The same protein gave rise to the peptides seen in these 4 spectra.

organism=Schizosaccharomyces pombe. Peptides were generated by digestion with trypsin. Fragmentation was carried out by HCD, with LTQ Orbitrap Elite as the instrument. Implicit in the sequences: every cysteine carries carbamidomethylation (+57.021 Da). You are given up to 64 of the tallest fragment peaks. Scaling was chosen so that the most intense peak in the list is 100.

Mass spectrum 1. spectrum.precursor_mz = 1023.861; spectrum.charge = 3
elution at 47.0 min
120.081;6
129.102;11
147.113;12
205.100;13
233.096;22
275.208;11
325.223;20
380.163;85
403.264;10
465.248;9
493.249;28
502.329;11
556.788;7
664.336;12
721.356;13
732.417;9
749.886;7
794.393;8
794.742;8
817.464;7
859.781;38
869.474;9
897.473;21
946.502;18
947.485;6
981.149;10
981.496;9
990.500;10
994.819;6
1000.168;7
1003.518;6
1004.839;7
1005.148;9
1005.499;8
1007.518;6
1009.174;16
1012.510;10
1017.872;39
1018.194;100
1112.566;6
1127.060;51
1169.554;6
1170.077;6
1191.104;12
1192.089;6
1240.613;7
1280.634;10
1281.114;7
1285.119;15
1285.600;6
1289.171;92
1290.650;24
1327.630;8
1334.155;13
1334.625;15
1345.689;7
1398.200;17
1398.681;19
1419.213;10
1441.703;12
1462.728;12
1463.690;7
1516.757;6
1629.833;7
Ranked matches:
* TMFLPVKPLESNSALNSQNEHTEVQKK - firm
Peaks accounted for: 147.113 y1 +K, 275.208 y2 +K, 403.264 y3 +Q, 502.329 y4 +V, 732.417 y6 +TE, 869.474 y7 +H, 1112.566 y9 +NE, 556.788 y9 2+, 1240.613 y10 +Q, 664.336 y11 2+ +S, 1441.703 y12 +N, 721.356 y12 2+, 1127.060 y20 2+, 1191.104 y21 2+ +K, 1289.171 y23 2+ +PV, 897.473 y24 3+ +L, 946.502 y25 3+ +F, 233.096 b2 +TM, 380.163 b3 +F, 493.249 b4 +L, 817.464 b7 +PVK, 1334.155 b24 2+, 1398.200 b25 2+ +Q, 129.102 y1-H2O, 981.496 y8-NH3, 749.886 b14-NH3 2+, 205.100 a2, 1018.194 p-NH3 3+, 325.223 PVK internal, 120.081 F immonium

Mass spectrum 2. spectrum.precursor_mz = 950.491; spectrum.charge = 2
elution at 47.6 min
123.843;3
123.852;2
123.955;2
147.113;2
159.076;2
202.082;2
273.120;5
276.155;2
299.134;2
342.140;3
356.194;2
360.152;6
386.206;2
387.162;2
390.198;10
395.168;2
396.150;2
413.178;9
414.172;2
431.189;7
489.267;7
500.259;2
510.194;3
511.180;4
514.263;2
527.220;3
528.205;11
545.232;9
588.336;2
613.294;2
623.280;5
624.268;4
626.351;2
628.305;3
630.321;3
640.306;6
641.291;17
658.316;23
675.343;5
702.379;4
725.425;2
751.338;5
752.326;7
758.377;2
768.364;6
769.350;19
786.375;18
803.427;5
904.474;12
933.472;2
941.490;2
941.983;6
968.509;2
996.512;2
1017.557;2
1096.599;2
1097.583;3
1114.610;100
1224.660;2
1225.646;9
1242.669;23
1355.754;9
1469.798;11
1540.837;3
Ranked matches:
* SANSANLQPITTNVVNEK - firm
Peaks accounted for: 147.113 y1 +K, 276.155 y2 +E, 390.198 y3 +N, 489.267 y4 +V, 588.336 y5 +V, 702.379 y6 +N, 803.427 y7 +T, 904.474 y8 +T, 1017.557 y9 +I, 1114.610 y10 +P, 1242.669 y11 +Q, 1355.754 y12 +L, 1469.798 y13 +N, 1540.837 y14 +A, 159.076 b2 +SA, 273.120 b3 +N, 360.152 b4 +S, 431.189 b5 +A, 545.232 b6 +N, 658.316 b7 +L, 786.375 b8 +Q, 996.512 b10 +PI, 1096.599 y10-H2O, 1097.583 y10-NH3, 1224.660 y11-H2O, 1225.646 y11-NH3, 342.140 b4-H2O, 413.178 b5-H2O, 527.220 b6-H2O, 528.205 b6-NH3, 640.306 b7-H2O, 641.291 b7-NH3, 768.364 b8-H2O, 769.350 b8-NH3, 630.321 a7, 758.377 a8, 941.490 p-H2O 2+, 941.983 p-NH3 2+, 202.082 NS internal, 356.194 NLQ internal, 386.206 SANL internal, 387.162 NSAN internal, 626.351 PITTNV internal

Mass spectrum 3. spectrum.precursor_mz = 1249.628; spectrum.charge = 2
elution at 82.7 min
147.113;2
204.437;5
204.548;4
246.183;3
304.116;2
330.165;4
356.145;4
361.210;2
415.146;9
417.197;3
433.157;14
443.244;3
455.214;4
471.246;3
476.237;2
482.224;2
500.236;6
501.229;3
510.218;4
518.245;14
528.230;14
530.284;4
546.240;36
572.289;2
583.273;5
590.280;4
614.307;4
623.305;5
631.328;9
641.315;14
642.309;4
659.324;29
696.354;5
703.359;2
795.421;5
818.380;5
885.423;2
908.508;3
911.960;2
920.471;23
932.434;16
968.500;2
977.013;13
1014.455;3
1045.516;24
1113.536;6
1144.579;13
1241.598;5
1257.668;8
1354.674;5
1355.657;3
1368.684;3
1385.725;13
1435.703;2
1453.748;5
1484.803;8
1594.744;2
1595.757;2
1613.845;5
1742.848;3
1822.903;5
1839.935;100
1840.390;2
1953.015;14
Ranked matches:
* ESTDILPEEVQLVLNDLNDDVK - firm
Peaks accounted for: 147.113 y1 +K, 246.183 y2 +V, 361.210 y3 +D, 476.237 y4 +D, 590.280 y5 +N, 703.359 y6 +L, 818.380 y7 +D, 932.434 y8 +N, 1045.516 y9 +L, 1144.579 y10 +V, 1257.668 y11 +L, 1385.725 y12 +Q, 1484.803 y13 +V, 1613.845 y14 +E, 1839.935 y16 +PE, 920.471 y16 2+, 1953.015 y17 +L, 977.013 y17 2+, 433.157 b4, 546.240 b5 +I, 659.324 b6 +L, 885.423 b8 +PE, 1014.455 b9 +E, 1113.536 b10 +V, 1241.598 b11 +Q, 1354.674 b12 +L, 1453.748 b13 +V, 1368.684 y12-NH3, 1822.903 y16-NH3, 911.960 y16-NH3 2+, 968.500 y17-NH3 2+, 415.146 b4-H2O, 528.230 b5-H2O, 641.315 b6-H2O, 518.245 a5, 631.328 a6, 304.116 STD internal, 330.165 TDI internal, 356.145 PEE internal, 417.197 STDI internal, 455.214 PEEV internal, 583.273 PEEVQ internal, 696.354 PEEVQL internal

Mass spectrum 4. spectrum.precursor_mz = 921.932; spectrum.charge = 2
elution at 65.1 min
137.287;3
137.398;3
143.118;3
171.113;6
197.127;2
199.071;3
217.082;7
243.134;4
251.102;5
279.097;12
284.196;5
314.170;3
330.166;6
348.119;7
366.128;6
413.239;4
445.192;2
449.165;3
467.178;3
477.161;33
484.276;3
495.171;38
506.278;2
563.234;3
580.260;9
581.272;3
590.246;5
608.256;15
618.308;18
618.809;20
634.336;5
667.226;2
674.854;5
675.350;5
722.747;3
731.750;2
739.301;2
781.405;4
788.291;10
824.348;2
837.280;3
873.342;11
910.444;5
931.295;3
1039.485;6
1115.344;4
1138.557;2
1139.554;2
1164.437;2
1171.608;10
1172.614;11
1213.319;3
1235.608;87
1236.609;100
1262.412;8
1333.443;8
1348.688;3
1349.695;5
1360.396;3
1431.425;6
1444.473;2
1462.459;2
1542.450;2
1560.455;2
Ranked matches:
* DYSEIPVEEFGAAM(ox)LR - firm
Peaks accounted for: 506.278 y4, 634.336 y6 +GA, 781.405 y7 +F, 910.444 y8 +E, 1039.485 y9 +E, 1138.557 y10 +V, 1235.608 y11 +P, 618.308 y11 2+, 1348.688 y12 +I, 674.854 y12 2+, 279.097 b2 +DY, 366.128 b3 +S, 495.171 b4 +E, 608.256 b5 +I, 1171.608 y11-CH4SO, 348.119 b3-H2O, 477.161 b4-H2O, 590.246 b5-H2O, 251.102 a2, 467.178 a4, 580.260 a5, 197.127 PV internal, 199.071 SE-H2O internal, 217.082 SE internal, 243.134 EI internal, 330.166 SEI internal, 618.809 y11 2+ isotope, 675.350 y12 2+ isotope, 1139.554 y10 isotope, 1172.614 y11-CH4SO isotope, 1236.609 y11 isotope

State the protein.
Pre-mRNA-splicing factor cwf28 (cwf28, O43031).

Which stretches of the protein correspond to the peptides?
ESTDILPEEVQLVLNDLNDDVK (130-151), SANSANLQPITTNVVNEK (152-169), DYSEIPVEEFGAAMLR (187-202), TMFLPVKPLESNSALNSQNEHTEVQKK (248-274).

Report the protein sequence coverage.
Coverage: 83 of 381 residues, 22%.